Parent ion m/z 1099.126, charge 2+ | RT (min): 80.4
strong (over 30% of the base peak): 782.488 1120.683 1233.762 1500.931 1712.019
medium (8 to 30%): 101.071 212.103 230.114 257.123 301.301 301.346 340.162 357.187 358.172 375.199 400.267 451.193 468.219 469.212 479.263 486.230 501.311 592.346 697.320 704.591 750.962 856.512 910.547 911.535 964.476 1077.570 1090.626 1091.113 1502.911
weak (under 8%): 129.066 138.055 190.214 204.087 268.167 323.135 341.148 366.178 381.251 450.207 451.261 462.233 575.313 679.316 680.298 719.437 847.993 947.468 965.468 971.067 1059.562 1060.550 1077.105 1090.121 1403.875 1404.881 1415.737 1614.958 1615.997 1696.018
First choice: AGQTQPNPGILPIQPALTPRK, probability 0.99
Theoretical neutral mass: 2196.2379 Da
Explained intensity: 83%
Bonds covered: 13 of 20
Source protein: AP2-associated protein kinase 1 (Aak1, Q3UHJ0)
Observed mass: 2196.237 Da
Order not shown by the fragments: A1-G2, G9-I10, P12-I13, P15-L17, P19-K21
Fragment matches:
  101.071 a2
  129.066 b2
  212.103 int. PN
  230.114 int. QT
  257.123 b3
  268.167 int. PGI
  340.162 b4-H2O
  341.148 b4-NH3
  358.172 b4
  366.178 int. PNPG
  381.251 int. PGIL
  400.267 y3
  468.219 b5-H2O
  469.212 b5-NH3
  479.263 int. PNPGI
  486.230 b5
  501.311 y4
  592.346 int. PNPGIL
  679.316 b7-H2O
  680.298 b7-NH3
  697.320 b7
  750.962 y14++
  782.488 y7
  847.993 y16-NH3++
  856.512 y16++
  910.547 y8
  911.535 y17-H2O++
  947.468 b10-NH3
  964.476 b10
  971.067 y18++
  1059.562 b11-H2O
  1060.550 b11-NH3
  1077.570 b11
  1090.121 p-H2O++
  1090.626 p-NH3++
  1120.683 y10
  1233.762 y11
  1403.875 y13
  1404.881 y13 M+1
  1500.931 y14
  1614.958 y15
  1712.019 y16

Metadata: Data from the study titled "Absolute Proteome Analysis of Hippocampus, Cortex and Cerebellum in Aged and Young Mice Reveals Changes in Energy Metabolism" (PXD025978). Source organism: Mus musculus. Sample conditions: strain: C57BL/10J; extract: SDS lysate, MED FASP LysC and trypsin digest. Protein cleavage by trypsin. The peptide ions were fragmented by HCD; the mass spectrometer was Q Exactive HF.